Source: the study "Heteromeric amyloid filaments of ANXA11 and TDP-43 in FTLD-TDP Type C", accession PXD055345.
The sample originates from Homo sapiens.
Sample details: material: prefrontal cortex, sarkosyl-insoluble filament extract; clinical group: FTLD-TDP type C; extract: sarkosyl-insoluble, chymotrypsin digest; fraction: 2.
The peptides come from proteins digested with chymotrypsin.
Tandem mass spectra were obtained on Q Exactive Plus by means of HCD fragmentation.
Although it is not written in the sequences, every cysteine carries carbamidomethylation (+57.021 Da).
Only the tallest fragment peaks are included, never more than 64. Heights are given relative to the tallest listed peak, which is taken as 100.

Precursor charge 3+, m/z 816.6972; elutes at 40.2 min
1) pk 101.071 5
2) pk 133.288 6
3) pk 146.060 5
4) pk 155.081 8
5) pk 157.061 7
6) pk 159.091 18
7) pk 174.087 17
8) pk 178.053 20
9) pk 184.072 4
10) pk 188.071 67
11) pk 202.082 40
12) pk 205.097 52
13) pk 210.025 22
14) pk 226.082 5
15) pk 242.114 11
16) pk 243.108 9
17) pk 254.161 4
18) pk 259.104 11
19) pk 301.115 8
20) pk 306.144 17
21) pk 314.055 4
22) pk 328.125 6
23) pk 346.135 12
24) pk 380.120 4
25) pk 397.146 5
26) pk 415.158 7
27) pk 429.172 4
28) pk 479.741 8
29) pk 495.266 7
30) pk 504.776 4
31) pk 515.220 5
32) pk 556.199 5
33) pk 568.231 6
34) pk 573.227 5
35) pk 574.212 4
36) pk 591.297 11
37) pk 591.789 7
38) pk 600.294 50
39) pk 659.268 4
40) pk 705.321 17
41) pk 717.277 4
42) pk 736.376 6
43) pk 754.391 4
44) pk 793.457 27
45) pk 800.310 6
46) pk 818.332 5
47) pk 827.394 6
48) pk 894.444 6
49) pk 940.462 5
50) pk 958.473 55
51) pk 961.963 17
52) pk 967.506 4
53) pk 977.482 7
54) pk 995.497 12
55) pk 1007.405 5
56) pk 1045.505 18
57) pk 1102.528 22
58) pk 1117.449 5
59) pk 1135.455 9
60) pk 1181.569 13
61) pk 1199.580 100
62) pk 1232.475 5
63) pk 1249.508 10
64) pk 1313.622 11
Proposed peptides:
* NSGSSGTGSTGNQNPGSPRPGSTGTW (confidence 90%)
Chemical formula: C97H150N34O41; Backbone bonds with an ion: 12 of 25; From protein: Fibrinogen alpha chain (FGA, P02671); Position in protein: 335-360; Observed mass: 2447.070 Da
Peak identities:
101.071: immonium Q
155.081: internal PG
159.091: immonium W
174.087: a2
184.072: b2-18
202.082: b2
205.097: y1
242.114: internal PGS
243.108: internal NQ
254.161: internal PR
259.104: b3
306.144: y2
328.125: b4-18
346.135: b4
415.158: b5-18
479.741: y9(2+)
495.266: internal PGSPR
573.227: b7-18
574.212: b7-17
600.294: y12(2+)
705.321: y7
717.277: b9-18
818.332: b10-18
940.462: y9-18
958.473: y9
1007.405: b12
1045.505: y10
1102.528: y11
1117.449: b13-18
1135.455: b13
1181.569: y12-18
1199.580: y12
1232.475: b14-17
1249.508: b14
1313.622: y13